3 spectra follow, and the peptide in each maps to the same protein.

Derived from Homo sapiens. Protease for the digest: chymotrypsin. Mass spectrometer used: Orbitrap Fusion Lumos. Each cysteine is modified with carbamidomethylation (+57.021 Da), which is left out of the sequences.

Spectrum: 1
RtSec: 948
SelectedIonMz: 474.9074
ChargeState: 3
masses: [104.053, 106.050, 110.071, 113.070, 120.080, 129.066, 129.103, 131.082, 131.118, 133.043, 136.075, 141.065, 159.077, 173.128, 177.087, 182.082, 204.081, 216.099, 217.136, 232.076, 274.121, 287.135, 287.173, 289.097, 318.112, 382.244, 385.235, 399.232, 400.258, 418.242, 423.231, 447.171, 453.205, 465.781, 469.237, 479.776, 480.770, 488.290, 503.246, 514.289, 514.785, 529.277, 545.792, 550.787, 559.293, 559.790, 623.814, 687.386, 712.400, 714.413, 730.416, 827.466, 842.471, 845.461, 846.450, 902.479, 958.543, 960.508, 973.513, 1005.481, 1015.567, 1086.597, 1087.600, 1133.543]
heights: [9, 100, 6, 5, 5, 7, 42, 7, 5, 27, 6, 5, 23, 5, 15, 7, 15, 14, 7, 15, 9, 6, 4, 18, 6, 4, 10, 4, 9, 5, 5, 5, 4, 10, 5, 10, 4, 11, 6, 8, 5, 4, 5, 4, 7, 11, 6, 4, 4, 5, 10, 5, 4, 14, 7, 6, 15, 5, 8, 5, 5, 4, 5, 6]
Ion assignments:
106.050 → y(1) +S
177.087 → y(2) +A
159.077 → b(2) +GT
287.173 → b(3) +K
400.258 → b(4) +I
714.413 → b(7) +KDA
845.461 → b(8) +M
423.231 → b(8)(2+)
958.543 → b(9) +I
479.776 → b(9)(2+)
559.790 → b(10)(2+) +C
623.814 → b(12)(2+) +AG
216.099 → y(3)-H2O
287.135 → y(4)-H2O
447.171 → y(5)-H2O
141.065 → b(2)-H2O
382.244 → b(4)-H2O
550.787 → b(10)-H2O(2+)
131.082 → a(2)
469.237 → p-NH3(3+)
129.066 → int(AG)
204.081 → int(CA-CO)
232.076 → int(CA)
274.121 → int(IC)
289.097 → int(CAG)
318.112 → int(DAM)
104.053 → imm. M
133.043 → imm. C(cam)
Peptide candidates: {"GTKIKDAMICAGAS": "secure"}

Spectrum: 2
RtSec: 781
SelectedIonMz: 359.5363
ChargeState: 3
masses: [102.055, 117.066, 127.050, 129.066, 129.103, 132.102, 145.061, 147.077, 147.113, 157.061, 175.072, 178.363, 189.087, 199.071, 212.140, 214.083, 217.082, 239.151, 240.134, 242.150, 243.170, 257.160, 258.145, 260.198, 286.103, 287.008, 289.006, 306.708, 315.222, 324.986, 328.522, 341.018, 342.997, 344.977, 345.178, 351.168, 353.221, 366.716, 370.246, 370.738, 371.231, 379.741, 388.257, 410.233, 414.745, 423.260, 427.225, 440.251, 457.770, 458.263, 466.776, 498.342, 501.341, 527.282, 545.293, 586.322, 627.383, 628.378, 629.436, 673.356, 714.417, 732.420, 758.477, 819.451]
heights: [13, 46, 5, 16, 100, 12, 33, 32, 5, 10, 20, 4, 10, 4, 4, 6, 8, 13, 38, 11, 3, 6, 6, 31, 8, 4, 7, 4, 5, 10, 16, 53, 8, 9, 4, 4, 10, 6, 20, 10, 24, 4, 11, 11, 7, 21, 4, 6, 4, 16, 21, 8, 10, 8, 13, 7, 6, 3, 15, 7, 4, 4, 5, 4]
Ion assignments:
132.102 → y(1) +L
260.198 → y(2) +K
388.257 → y(3) +Q
501.341 → y(4) +I
629.436 → y(5) +K
315.222 → y(5)(2+)
758.477 → y(6) +E
379.741 → y(6)(2+)
423.260 → y(7)(2+) +S
466.776 → y(8)(2+) +S
145.061 → b(2) +GS
345.178 → b(7)(2+)
243.170 → y(2)-NH3
370.246 → y(3)-H2O
371.231 → y(3)-NH3
306.708 → y(5)-NH3(2+)
370.738 → y(6)-H2O(2+)
414.745 → y(7)-NH3(2+)
457.770 → y(8)-H2O(2+)
458.263 → y(8)-NH3(2+)
127.050 → b(2)-H2O
214.083 → b(3)-H2O
117.066 → a(2)
498.342 → int(KIQK)
102.055 → imm. E
Peptide candidates: {"GSSSEKIQKL": "secure"}

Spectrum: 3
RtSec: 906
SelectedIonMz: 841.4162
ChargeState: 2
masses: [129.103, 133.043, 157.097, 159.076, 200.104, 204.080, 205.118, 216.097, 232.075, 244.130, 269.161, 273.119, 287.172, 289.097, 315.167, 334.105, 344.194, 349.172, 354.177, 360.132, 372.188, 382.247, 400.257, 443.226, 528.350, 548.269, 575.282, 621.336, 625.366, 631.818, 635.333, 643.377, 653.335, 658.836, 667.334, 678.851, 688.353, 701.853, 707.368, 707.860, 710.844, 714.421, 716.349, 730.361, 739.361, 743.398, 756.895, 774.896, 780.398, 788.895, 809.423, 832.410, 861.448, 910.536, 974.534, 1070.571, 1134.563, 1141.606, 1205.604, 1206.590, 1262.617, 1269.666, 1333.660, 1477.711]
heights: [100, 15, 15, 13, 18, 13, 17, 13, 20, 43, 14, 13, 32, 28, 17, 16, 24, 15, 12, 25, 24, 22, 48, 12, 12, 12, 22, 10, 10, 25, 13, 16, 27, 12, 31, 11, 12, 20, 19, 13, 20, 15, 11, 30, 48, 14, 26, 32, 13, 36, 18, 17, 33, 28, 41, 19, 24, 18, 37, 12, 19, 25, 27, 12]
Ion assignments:
205.118 → y(2) +VS
349.172 → y(4) +SG
548.269 → y(7) +AGA
159.076 → b(2) +GT
287.172 → b(3) +K
400.257 → b(4) +I
528.350 → b(5) +K
643.377 → b(6) +D
714.421 → b(7) +A
861.448 → b(8) +M[Oxidation]
974.534 → b(9) +I
1134.563 → b(10) +C
1205.604 → b(11) +A
1262.617 → b(12) +G
631.818 → b(12)(2+)
1333.660 → b(13) +A
667.334 → b(13)(2+)
710.844 → b(14)(2+) +S
1477.711 → b(15) +G
739.361 → b(15)(2+)
788.895 → b(16)(2+) +V
244.130 → y(3)-H2O
269.161 → b(3)-H2O
382.247 → b(4)-H2O
625.366 → b(6)-H2O
910.536 → b(9)-CH4SO
1070.571 → b(10)-CH4SO
1141.606 → b(11)-CH4SO
1269.666 → b(13)-CH4SO
701.853 → b(14)-H2O(2+)
730.361 → b(15)-H2O(2+)
809.423 → p-CH4SO(2+)
832.410 → p-H2O(2+)
129.103 → int(GV-CO)
157.097 → int(GV)
200.104 → int(AGA)
204.080 → int(CA-CO)
216.097 → int(GAS)
232.075 → int(CA)
273.119 → int(GASG)
289.097 → int(CAG)
315.167 → int(KDA)
334.105 → int(DAM[Oxidation])
360.132 → int(CAGA)
133.043 → imm. C(cam)
Peptide candidates: {"GTKIKDAM[Oxidation]ICAGASGVS": "secure"}

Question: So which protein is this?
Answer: Chymotrypsinogen A (P00766, Bos taurus).

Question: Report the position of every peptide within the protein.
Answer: GSSSEKIQKL (74-83), GTKIKDAMICAGAS (173-186), GTKIKDAMICAGASGVS (173-189).

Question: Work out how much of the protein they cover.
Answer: The protein has 245 residues and they cover 27 of them (11%).